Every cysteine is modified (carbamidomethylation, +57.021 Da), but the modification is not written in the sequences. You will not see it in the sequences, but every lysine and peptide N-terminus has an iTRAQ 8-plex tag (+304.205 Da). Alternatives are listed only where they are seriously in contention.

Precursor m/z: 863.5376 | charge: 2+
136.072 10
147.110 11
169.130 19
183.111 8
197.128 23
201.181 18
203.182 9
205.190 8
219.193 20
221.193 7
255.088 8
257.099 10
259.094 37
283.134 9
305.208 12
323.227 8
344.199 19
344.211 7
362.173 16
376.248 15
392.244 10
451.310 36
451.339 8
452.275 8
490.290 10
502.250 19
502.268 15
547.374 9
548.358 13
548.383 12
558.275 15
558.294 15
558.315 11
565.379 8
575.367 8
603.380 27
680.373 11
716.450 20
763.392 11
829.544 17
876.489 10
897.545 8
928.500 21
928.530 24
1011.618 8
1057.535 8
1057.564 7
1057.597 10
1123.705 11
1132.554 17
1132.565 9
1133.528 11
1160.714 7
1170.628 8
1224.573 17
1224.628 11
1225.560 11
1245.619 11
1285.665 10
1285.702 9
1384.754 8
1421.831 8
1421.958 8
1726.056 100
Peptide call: ANLILFLADK
Estimated probability: 99%
Elemental formula: C67[13C]14H136N18[15N]2O20
Monoisotopic mass: 1725.0650 Da
Explained intensity: 28%
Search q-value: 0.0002
Precursor neutral mass: 1725.061 Da
What each peak is:
ion	m/z
b1	376.25
y1	451.31
b2	490.29
b3	603.38
b4	716.45
b5	829.54
y5	897.55
y7	1123.71
b8	1160.71
parent	1726.06

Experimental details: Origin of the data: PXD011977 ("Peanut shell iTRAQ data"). The origin of the sample is Arachis hypogaea. Sample conditions: run type: fraction series; material: shell; extract: high-pH reversed-phase peptide fraction; itraq channels: mixed treatment conditions. Proteolysis was carried out with trypsin. Run on TripleTOF 5600.